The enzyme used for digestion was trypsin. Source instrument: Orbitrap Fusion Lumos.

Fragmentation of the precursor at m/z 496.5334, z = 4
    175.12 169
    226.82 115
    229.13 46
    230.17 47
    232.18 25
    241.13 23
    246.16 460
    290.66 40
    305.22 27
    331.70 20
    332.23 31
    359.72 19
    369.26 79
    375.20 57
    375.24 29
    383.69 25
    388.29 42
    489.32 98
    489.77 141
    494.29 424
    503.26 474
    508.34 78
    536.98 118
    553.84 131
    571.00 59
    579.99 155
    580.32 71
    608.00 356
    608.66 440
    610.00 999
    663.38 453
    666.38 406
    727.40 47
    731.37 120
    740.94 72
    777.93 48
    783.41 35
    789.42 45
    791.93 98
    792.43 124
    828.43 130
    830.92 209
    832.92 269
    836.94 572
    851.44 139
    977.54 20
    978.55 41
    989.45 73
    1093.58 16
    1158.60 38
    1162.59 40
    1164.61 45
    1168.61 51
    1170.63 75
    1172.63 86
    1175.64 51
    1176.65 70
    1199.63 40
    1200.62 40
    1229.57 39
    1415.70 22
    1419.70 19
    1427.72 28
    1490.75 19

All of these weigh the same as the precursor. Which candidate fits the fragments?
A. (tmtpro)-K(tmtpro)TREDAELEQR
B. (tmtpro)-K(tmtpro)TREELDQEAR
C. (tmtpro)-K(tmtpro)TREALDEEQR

Option B: (tmtpro)-K(tmtpro)TREELDQEAR.

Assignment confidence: confident, 99%
Labelled peaks:
503.26  y4
246.16  y2
494.29  b7^3
175.12  y1
579.99  b9^3
553.84  b4-17^2
731.37  y6
536.98  b8^3
489.32  b3-17^2
369.26  b1^2
989.45  y8
740.94  b7^2
375.20  y3
229.13  y2-17
1229.57  y10-17
332.23  b3^3
375.24  b4^3
305.22  cleaved tag